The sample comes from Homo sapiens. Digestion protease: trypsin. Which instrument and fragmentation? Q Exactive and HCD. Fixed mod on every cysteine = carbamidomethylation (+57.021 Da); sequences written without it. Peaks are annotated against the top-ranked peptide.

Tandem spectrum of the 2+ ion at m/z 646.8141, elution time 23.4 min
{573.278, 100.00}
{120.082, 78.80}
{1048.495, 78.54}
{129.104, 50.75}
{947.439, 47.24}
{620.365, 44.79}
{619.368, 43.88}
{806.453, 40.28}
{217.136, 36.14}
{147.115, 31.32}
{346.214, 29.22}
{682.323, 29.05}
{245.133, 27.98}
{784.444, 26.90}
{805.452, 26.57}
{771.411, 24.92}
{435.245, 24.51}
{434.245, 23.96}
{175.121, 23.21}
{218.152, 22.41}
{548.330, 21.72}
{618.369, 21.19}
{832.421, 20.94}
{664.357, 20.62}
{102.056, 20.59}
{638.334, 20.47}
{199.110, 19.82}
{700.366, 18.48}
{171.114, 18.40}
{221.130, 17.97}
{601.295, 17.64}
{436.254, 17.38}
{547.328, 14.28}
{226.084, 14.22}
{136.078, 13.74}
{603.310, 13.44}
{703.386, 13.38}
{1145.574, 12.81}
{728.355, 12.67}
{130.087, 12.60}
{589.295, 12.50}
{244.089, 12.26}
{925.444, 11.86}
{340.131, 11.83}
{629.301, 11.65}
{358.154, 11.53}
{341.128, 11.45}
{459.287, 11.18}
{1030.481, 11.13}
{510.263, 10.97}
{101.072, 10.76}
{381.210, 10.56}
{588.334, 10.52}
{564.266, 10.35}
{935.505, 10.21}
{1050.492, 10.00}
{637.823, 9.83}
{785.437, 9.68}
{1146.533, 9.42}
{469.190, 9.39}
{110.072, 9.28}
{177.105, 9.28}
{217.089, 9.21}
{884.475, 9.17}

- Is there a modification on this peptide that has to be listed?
  Modifications to report: none.

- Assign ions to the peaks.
  y1 +K (147.115), y2 +A (218.152), y4 +GA (346.214), y6 +EI (588.334), y7 +D (703.386), y8 +E (832.421), y9 +D (947.439), y10 +T (1048.495), y11 2+ +P (573.278), b2 +FP (245.133), b11 (1146.533), y1-H2O (129.104), y1-NH3 (130.087), y10-H2O (1030.481), y11-H2O 2+ (564.266), a2 (217.136), immonium E (102.056), immonium F (120.082)

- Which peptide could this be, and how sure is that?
  FPTDEDEIGAAK (0.99)